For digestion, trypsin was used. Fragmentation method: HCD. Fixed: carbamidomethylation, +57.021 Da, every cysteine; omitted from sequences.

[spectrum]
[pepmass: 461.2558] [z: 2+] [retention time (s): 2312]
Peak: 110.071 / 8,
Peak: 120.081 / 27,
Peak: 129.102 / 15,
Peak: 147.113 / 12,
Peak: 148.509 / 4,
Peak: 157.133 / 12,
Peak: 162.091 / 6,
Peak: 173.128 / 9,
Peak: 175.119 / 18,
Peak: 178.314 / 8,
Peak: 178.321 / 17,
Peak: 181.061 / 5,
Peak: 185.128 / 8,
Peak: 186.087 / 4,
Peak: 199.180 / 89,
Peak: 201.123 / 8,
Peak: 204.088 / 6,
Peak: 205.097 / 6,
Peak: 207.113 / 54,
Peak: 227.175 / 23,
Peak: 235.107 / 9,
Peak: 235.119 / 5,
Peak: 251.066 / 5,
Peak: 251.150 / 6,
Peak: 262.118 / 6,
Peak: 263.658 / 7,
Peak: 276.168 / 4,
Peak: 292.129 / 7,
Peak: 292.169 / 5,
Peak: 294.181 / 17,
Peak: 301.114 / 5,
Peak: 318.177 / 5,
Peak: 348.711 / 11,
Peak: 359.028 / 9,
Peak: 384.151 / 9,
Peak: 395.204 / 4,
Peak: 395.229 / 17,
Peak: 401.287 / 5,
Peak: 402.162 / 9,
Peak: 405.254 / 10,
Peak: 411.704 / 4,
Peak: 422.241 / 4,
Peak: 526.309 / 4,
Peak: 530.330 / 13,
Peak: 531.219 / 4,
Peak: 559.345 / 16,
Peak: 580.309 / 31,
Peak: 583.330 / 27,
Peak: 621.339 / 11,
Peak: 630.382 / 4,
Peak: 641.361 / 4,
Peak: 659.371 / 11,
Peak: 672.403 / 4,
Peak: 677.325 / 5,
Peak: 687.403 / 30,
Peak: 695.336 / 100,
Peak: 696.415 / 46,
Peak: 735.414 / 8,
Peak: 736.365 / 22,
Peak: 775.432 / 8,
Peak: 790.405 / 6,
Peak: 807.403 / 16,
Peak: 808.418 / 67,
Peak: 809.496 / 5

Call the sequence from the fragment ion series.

The 2+ precursor ion, m/z 461.2558, has neutral mass 920.497 Da.

The y series is read from the C-terminus and starts from water plus a proton (19.018):
y1 147.113: +128.095 = K
y2 294.181: +147.068 = F
y3 395.229: +101.048 = T
y5 580.309: +185.080 = perhaps A + N, or G + Q (order unknown)
y6 695.336: +115.027 = D
y7 808.418: +113.082 = L/I
The gap from the last y ion to the whole peptide (MH+) is 113.09, which corresponds to L/I

From these steps alone: LLD(185.080 Da)TFK. Mass does not tell L from I, so L stands for either.

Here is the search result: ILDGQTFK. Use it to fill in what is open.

185.080 Da is GQ, whose residues add up to 185.080.
Whole peptide: calculated 920.497 Da, measured 920.497.

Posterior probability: 99%
Peak annotations:
147.113: y1
294.181: y2
395.229: y3
580.309: y5
695.336: y6
808.418: y7
227.175: b2
129.102: y1-H2O
276.168: y2-H2O
677.325: y6-H2O
790.405: y7-H2O
199.180: a2
186.087: int GQ
301.114: int DGQ
402.162: int DGQT
120.081: immonium F